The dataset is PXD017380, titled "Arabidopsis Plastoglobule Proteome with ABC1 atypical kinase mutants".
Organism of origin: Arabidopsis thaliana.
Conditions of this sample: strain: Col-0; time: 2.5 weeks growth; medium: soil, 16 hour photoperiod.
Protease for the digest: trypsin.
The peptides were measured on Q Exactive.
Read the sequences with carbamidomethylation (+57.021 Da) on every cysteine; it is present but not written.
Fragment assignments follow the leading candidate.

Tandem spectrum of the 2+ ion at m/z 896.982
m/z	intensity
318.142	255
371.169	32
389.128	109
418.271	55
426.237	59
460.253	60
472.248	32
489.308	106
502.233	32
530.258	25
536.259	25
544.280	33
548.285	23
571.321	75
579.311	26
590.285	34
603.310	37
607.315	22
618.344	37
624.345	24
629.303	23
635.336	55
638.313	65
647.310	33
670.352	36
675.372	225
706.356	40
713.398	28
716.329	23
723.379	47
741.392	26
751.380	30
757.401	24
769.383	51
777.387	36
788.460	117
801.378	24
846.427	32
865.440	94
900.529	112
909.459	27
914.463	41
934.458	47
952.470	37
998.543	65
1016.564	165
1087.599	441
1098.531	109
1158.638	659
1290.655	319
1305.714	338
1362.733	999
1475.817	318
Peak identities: 418.271 (y4), 489.308 (y5), 618.344 (y6), 675.372 (y7), 788.460 (y8), 1016.564 (y10), 1087.599 (y11), 1158.638 (y12), 1305.714 (y13), 1362.733 (y14), 1475.817 (y15), 706.356 (b7), 777.387 (b8), 998.543 (y10-H2O), 713.398 (b8-CH4SO)
Candidate: VAM[+15.9949]IGFAAS[+27.9949]LLGEALTGK
Confidence: 0.80
Not ruled out: none of these [0.20]